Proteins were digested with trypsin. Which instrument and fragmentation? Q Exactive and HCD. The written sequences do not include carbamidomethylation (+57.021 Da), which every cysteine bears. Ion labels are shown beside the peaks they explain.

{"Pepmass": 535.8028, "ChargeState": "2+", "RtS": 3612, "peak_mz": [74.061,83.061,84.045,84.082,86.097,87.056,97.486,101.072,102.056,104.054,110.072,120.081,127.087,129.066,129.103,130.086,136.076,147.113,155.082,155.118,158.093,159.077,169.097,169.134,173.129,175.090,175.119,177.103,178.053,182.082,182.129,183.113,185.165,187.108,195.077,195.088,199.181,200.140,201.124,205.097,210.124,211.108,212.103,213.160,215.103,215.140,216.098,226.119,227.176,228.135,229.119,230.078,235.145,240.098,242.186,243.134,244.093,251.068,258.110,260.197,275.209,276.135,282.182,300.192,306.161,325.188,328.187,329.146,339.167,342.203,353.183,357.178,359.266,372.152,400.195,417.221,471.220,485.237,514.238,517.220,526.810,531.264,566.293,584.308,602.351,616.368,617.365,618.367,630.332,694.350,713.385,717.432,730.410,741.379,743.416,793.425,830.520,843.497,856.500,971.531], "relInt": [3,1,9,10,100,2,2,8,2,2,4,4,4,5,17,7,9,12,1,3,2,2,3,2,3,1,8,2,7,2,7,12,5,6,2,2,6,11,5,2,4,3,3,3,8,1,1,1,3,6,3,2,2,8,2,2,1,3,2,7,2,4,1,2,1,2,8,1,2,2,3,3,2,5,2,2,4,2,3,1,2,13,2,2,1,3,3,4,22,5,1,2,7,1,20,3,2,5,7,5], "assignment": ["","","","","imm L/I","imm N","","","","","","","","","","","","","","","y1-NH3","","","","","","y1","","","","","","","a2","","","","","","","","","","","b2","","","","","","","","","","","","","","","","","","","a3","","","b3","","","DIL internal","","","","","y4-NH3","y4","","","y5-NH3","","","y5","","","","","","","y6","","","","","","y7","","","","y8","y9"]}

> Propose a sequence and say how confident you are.
VDILVNNGAR - 0.99